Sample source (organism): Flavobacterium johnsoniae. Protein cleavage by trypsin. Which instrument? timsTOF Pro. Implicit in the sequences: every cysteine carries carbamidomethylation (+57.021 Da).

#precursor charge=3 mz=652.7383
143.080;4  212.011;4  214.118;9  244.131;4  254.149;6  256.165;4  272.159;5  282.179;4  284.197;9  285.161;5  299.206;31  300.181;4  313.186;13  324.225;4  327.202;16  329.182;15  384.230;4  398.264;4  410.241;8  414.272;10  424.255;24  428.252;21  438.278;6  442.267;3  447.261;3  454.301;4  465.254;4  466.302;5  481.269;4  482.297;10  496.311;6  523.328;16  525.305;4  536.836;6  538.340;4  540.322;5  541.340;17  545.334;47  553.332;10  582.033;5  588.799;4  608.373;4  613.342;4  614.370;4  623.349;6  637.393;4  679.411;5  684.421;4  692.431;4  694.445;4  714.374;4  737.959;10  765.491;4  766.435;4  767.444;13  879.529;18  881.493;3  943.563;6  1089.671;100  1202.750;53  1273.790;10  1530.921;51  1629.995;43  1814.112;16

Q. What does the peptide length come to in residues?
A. Its length is 20 residues.

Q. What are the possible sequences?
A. AAAIVGSLALPLLSAAVYKK, probability 0.99

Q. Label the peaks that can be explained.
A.
438.278  y3
608.373  y5
679.411  y6
766.435  y7
879.529  y8
1089.671  y10
545.334  y10++
1202.750  y11
1273.790  y12
637.393  y12++
1530.921  y15
1629.995  y16
1814.112  y18
143.080  b2
214.118  b3
327.202  b4
299.206  a4
244.131  internal-VGS
254.149  internal-SLA-H2O
256.165  internal-AAI
272.159  internal-SLA
282.179  internal-ALP
284.197  internal-AIV
329.182  internal-GSLA
482.297  internal-PLLSA
553.332  internal-PLLSAA

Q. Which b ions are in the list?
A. b2, b3 and b4.